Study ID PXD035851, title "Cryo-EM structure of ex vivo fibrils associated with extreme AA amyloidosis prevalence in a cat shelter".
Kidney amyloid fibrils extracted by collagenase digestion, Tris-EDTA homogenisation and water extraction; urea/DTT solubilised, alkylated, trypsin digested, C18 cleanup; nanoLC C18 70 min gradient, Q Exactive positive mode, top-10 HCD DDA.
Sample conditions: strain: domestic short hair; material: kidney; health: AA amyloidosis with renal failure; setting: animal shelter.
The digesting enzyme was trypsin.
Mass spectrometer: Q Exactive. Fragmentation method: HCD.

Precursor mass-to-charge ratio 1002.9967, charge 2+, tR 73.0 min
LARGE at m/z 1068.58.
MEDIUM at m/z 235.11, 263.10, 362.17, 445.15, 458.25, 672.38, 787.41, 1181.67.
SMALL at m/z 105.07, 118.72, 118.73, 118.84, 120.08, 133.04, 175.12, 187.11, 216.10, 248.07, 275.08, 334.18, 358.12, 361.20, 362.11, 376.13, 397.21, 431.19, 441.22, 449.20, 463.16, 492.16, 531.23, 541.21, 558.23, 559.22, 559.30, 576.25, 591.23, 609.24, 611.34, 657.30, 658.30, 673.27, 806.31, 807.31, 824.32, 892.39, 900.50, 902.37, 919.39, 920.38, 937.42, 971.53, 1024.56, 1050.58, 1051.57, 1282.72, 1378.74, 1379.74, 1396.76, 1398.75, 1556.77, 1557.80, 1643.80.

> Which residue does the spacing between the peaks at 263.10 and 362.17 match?
That is a gap of 99.07, so it matches valine (V) (residue mass 99.07).

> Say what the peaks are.
y9 1068.58 | b2 263.10 | y3 458.25 | a2 235.11 | y5 672.38 | y10 1181.67 | b3 362.17 | y6 787.41 | y12 1396.76 | SC[Carbamidomethyl]NT internal 463.16 | SC[Carbamidomethyl] internal 248.07 | y4 559.30 | y11 1282.72 | y1 175.12 | b4 449.20 | C[Carbamidomethyl]NT-H2O internal 358.12 | y14 1643.80 | b7-H2O 806.31 | imm. F 120.08 | C[Carbamidomethyl]NT internal 376.13 | y7 900.50 | b8-NH3 920.38 | y3-NH3 441.22 | b7 824.32 | SC[Carbamidomethyl]N internal 362.11 | b7-NH3 807.31 | C[Carbamidomethyl]N internal 275.08 | VS internal 187.11 | NT internal 216.10 | y8 971.53 | y13 1556.77 | b8-H2O 919.39 | y9-NH3 1051.57 | b5-H2O 591.23 | y12-NH3 1379.74 | y9-H2O 1050.58 | PALD internal 397.21 | PALDLT internal 611.34 | a3 334.18 | b8 937.42 | b5 609.24 | imm. C(cam) 133.04 | y12-H2O 1378.74 | y2 361.20

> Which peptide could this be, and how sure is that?
DFVSC[Carbamidomethyl]NTLPALDLTPWR (confidence 99%)

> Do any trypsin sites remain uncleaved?
No missed cleavages.

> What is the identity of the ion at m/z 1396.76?
That peak, m/z 1396.76, is y12: the last 12 residues (NTLPALDLTPWR), charge 1+.